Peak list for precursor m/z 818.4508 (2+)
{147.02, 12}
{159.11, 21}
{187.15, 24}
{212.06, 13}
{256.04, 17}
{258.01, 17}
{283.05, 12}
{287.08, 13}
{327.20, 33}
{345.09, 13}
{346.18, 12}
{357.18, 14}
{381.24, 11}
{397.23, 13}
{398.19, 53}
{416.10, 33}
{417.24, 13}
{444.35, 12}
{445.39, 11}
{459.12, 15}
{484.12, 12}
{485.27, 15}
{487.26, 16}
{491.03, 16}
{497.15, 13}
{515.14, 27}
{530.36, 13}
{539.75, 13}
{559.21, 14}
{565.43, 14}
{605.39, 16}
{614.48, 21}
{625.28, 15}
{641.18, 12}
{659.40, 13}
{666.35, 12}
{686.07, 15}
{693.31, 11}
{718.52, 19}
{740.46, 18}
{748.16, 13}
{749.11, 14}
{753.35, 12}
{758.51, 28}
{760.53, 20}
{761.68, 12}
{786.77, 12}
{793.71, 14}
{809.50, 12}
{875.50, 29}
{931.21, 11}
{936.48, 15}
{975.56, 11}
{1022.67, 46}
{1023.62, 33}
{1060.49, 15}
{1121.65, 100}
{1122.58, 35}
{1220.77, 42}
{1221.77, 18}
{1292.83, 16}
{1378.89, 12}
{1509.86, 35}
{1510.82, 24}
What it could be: {"DAASAVVFDTLTVKAK": 0.99}
Formula: C73H122N18O24
Calculated monoisotopic mass: 1634.8879 Da
Protein: SLH domain-containing protein (Ccel_3398, B8I1Q1)
Species: Ruminiclostridium cellulolyticum
Neutral mass: 1634.887 Da
Order not shown by the fragments: D1-A2, L11-A15
Peak assignments:
{147.02, 12} = y1
{159.11, 21} = a2
{187.15, 24} = b2
{212.06, 13} = unknown
{256.04, 17} = unknown
{258.01, 17} = b3
{283.05, 12} = unknown
{287.08, 13} = unknown
{327.20, 33} = b4-H2O
{345.09, 13} = b4
{346.18, 12} = unknown
{357.18, 14} = unknown
{381.24, 11} = unknown
{397.23, 13} = unknown
{398.19, 53} = b5-H2O
{416.10, 33} = b5
{417.24, 13} = unknown
{444.35, 12} = unknown
{445.39, 11} = unknown
{459.12, 15} = unknown
{484.12, 12} = unknown
{485.27, 15} = unknown
{487.26, 16} = a6
{491.03, 16} = unknown
{497.15, 13} = b6-H2O
{515.14, 27} = b6
{530.36, 13} = unknown
{539.75, 13} = unknown
{559.21, 14} = unknown
{565.43, 14} = unknown
{605.39, 16} = unknown
{614.48, 21} = b7
{625.28, 15} = unknown
{641.18, 12} = unknown
{659.40, 13} = y6
{666.35, 12} = unknown
{686.07, 15} = unknown
{693.31, 11} = unknown
{718.52, 19} = unknown
{740.46, 18} = unknown
{748.16, 13} = unknown
{749.11, 14} = unknown
{753.35, 12} = unknown
{758.51, 28} = unknown
{760.53, 20} = y7
{761.68, 12} = y7 M+1
{786.77, 12} = unknown
{793.71, 14} = unknown
{809.50, 12} = precursor-H2O++
{875.50, 29} = y8
{931.21, 11} = unknown
{936.48, 15} = unknown
{975.56, 11} = unknown
{1022.67, 46} = y9
{1023.62, 33} = y9 M+1
{1060.49, 15} = unknown
{1121.65, 100} = y10
{1122.58, 35} = y10 M+1
{1220.77, 42} = y11
{1221.77, 18} = y11 M+1
{1292.83, 16} = unknown
{1378.89, 12} = y13
{1509.86, 35} = unknown
{1510.82, 24} = unknown

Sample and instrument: A four-species synthetic wetland community (cellulolytic fermenter, sulfate reducer, hydrogenotrophic and acetoclastic methanogens) was grown on cellulose for 7 days, with or without daily sulfate addition, to study cross-feeding and the response to sulfate intrusion. Protease used: trypsin. The mass spectrometer used was LTQ Orbitrap Elite, with HCD as the fragmentation method. The fragment scans are low resolution (about ±0.5 m/z).